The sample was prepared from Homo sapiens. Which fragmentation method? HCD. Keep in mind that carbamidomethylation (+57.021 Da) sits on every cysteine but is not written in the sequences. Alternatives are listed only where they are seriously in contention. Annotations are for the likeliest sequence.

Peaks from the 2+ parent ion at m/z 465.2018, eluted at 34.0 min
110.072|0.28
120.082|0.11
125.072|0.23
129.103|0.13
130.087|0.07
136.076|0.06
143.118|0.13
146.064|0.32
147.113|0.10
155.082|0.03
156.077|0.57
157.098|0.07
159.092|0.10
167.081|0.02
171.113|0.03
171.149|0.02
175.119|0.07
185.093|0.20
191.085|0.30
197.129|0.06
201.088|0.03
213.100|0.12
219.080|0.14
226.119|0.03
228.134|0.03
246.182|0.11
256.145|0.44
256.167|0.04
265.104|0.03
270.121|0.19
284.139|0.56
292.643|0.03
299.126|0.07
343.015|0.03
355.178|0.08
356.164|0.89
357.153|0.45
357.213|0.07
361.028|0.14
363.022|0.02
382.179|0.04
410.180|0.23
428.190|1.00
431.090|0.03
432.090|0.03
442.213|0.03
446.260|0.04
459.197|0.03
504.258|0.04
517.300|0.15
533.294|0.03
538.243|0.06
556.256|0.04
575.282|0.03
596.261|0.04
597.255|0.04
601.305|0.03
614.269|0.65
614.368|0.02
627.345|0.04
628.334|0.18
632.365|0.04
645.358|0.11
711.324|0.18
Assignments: 156.077 y_1, 213.100 y_2, 270.121 y_3, 357.153 y_4, 428.190 y_5, 614.269 y_6, 711.324 y_7, 356.164 y_7^2+, 219.080 b_2, 410.180 y_5-H2O, 596.261 y_6-H2O, 191.085 a_2, 157.098 int SP-CO, 167.081 int SP-H2O, 185.093 int SP, 256.145 int PW-CO, 284.139 int PW, 355.178 int PWA, 442.213 int SPWA, 556.256 int PWASGG, 110.072 immonium H, 159.092 immonium W
Candidate: MSPWASGGH
ID confidence: 0.99
Matched intensity: 69%; Protein: Beta-1,3-N-acetylglucosaminyltransferase lunatic fringe (LFNG, Q8NES3); Protein's organism: Homo sapiens; Order not shown by the fragments: M1-S2